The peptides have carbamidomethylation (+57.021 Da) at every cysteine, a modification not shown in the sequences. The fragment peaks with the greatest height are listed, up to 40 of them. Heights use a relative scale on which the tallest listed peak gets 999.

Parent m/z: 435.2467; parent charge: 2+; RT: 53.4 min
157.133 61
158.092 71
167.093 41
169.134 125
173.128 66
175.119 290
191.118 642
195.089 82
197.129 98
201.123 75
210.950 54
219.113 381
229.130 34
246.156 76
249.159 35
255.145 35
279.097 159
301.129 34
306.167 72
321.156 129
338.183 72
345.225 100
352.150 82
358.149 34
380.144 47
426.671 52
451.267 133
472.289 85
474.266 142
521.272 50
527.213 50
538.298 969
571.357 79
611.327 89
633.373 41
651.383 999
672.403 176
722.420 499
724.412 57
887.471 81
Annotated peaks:
y1 +R 175.119
y2 +Y 338.183
y3 +L 451.267
y4 +S 538.298
y5 +I 651.383
y6 +A 722.420
b2 +FA 219.113
y1-NH3 158.092
y2-NH3 321.156
y4-NH3 521.272
y5-H2O 633.373
a2 191.118
int. IS-CO 173.128
int. IS 201.123
Rank 1: FAISLYR - almost certain
Modifications: none
Chemical formula: C42H64N10O10
Calculated mass: 868.4807 Da
Error: -2.1 ppm
Matched intensity: 69%
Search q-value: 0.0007
Neutral mass: 868.479 Da
Specificity: one end was not made by the enzyme

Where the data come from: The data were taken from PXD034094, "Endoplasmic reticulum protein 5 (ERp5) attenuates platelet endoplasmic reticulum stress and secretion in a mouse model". This sample is of Mus musculus origin. Protease for the digest: trypsin. Spectra from Q Exactive HF, fragmentation method HCD.